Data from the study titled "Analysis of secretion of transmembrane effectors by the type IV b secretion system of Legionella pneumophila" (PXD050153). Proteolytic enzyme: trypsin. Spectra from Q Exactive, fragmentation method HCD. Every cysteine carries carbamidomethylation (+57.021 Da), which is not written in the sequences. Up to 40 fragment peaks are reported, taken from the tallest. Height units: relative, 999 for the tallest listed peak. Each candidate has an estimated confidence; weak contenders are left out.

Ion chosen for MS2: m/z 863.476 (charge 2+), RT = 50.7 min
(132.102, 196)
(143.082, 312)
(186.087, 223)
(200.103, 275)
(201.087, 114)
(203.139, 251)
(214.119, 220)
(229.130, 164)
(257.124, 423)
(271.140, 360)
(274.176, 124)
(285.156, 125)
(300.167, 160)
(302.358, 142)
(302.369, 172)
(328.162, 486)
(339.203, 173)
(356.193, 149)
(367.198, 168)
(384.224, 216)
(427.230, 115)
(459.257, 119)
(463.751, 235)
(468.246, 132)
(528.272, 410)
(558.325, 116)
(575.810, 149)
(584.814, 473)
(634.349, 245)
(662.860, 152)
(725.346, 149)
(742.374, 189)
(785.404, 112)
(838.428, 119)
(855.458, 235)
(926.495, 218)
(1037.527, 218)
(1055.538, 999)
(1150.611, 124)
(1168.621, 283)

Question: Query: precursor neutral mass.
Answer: Using (m/z − 1.00728) × 2, the mass is 1724.937 Da.

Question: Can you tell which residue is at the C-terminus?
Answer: Leucine or isoleucine, written L/I.

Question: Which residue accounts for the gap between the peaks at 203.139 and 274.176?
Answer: Peak-to-peak difference 71.037; matches alanine (A), residue mass 71.037.

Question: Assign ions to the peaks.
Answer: {"132.102": "y1 +L", "203.139": "y2 +A", "274.176": "y3 +A", "459.257": "y6 +GGA", "558.325": "y7 +V", "200.103": "b2 +QA", "271.140": "b3 +A", "384.224": "b4 +I", "742.374": "b7 +TQE", "855.458": "b8 +L", "926.495": "b9 +A", "1055.538": "b10 +E", "1168.621": "b11 +I", "367.198": "b4-17", "468.246": "b5-17", "725.346": "b7-17", "838.428": "b8-17", "1037.527": "b10-18", "1150.611": "b11-18", "143.082": "int AA", "186.087": "int GGA", "201.087": "int AE", "214.119": "int VGG", "257.124": "int GGAA", "285.156": "int VGGA"}

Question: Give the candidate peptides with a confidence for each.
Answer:
  QAAITQELAEIVGGAAAL: 0.99

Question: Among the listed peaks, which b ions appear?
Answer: b2, b3, b4, b7, b8, b9, b10 and b11.

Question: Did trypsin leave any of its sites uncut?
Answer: No, none.

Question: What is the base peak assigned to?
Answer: It is b10 at m/z 1055.538: the first 10 residues (QAAITQELAE), charge 1+.